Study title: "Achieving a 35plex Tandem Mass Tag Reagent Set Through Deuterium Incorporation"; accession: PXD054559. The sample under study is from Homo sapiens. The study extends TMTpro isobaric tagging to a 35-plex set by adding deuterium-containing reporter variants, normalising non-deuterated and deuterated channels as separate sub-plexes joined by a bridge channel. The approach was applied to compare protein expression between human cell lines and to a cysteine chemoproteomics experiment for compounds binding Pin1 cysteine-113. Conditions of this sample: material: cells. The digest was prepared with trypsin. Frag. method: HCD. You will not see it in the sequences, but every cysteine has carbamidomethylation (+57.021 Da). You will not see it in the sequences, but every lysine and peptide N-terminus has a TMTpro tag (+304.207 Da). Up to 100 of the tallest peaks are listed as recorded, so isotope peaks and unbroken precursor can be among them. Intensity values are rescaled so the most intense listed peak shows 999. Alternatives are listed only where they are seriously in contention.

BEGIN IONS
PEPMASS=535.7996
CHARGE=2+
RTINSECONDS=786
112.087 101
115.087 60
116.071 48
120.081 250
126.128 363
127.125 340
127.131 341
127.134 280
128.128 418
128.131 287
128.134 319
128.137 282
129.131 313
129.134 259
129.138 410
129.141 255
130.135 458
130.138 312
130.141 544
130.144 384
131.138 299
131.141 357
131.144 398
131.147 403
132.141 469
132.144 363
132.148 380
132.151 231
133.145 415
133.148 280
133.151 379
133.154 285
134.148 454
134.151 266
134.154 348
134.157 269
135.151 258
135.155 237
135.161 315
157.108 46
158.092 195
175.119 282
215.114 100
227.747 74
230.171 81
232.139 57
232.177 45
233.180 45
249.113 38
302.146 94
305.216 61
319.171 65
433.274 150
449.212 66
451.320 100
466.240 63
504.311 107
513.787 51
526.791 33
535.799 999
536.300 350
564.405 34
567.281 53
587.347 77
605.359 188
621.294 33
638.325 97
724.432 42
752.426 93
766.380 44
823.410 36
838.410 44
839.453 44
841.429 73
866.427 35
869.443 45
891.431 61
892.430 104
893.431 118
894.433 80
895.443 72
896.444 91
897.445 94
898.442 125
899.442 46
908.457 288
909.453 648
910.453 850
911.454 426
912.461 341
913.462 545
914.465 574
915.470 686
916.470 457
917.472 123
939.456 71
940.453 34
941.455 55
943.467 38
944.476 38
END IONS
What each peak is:
175.12 → y1
232.14 → y2
319.17 → y3
466.24 → y4
567.28 → y5
638.33 → y6
433.27 → b1
504.31 → b2
605.36 → b3
752.43 → b4
839.45 → b5
157.11 → y1-H2O
158.09 → y1-NH3
215.11 → y2-NH3
302.15 → y3-NH3
449.21 → y4-NH3
621.29 → y6-NH3
587.35 → b3-H2O
724.43 → a4
526.79 → p-H2O++
535.80 → p++
112.09 → imm. R-NH3
120.08 → imm. F
305.22 → whole tag
126.13 → tag reporter
127.13 → tag reporter
127.13 → tag reporter
127.13 → tag reporter
128.13 → tag reporter
128.13 → tag reporter
128.13 → tag reporter
128.14 → tag reporter
129.13 → tag reporter
129.13 → tag reporter
129.14 → tag reporter
129.14 → tag reporter
130.14 → tag reporter
130.14 → tag reporter
130.14 → tag reporter
130.14 → tag reporter
131.14 → tag reporter
131.14 → tag reporter
131.14 → tag reporter
131.15 → tag reporter
132.14 → tag reporter
132.14 → tag reporter
132.15 → tag reporter
132.15 → tag reporter
133.15 → tag reporter
133.15 → tag reporter
133.15 → tag reporter
133.15 → tag reporter
134.15 → tag reporter
134.15 → tag reporter
134.15 → tag reporter
134.16 → tag reporter
135.15 → tag reporter
135.16 → tag reporter
135.16 → tag reporter
536.30 → p++ isotope
Best candidate: QATFSGR (prob. 0.99)
PTMs: only the fixed ones | Elemental formula: C40[13C]7H76N12[15N]2O14 | Monoisotopic mass: 1069.5841 Da | Precursor error: +0.5 ppm | Bond coverage: 6 of 6 | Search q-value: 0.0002 | Organism: Homo sapiens | Precursor neutral mass: 1069.585 Da | Order not fixed by the main ion series: none